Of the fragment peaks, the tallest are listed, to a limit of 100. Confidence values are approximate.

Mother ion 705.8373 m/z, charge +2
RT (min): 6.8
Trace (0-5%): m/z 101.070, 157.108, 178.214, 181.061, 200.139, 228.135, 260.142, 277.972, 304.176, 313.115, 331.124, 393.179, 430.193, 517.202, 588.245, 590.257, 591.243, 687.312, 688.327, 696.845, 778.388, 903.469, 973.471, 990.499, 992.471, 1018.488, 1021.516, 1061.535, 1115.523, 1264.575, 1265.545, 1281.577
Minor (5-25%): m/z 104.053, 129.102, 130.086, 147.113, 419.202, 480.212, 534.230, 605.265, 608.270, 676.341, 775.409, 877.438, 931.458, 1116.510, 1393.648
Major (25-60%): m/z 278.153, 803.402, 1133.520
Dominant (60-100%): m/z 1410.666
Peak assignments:
* 147.113 = y1
* 278.153 = y2
* 393.179 = y3
* 480.212 = y4
* 608.270 = y5
* 877.438 = y8
* 992.471 = y9
* 304.176 = b2
* 419.202 = b3
* 534.230 = b4
* 605.265 = b5
* 803.402 = b7
* 931.458 = b8
* 1018.488 = b9
* 1133.520 = b10
* 129.102 = y1-H2O
* 130.086 = y1-NH3
* 260.142 = y2-H2O
* 590.257 = y5-H2O
* 591.243 = y5-NH3
* 517.202 = b4-NH3
* 588.245 = b5-NH3
* 687.312 = b6-NH3
* 775.409 = a7
* 903.469 = a8
* 990.499 = a9
* 1410.666 = p
* 200.139 = internal VQ-CO
* 228.135 = internal VQ
* 313.115 = internal QSD-H2O
* 331.124 = internal QSD
* 430.193 = internal VQSD
* 101.070 = imm Q
* 104.053 = imm M
ID: RFDDAVVQSDMK (confident, 99%)
PTMs: none
Molecular formula: C59H95N17O21S
Monoisotopic mass: 1409.6609 Da
Precursor mass error: -0.6 ppm
Residues the ladder does not order: R1-F2

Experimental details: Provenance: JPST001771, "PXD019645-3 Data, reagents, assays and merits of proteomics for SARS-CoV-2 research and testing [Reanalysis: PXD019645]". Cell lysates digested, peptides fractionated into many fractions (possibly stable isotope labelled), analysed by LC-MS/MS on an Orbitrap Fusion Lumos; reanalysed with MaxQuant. Conditions of this sample: material: cells. Proteins were proteolysed with trypsin. Spectra were acquired on Orbitrap Fusion Lumos.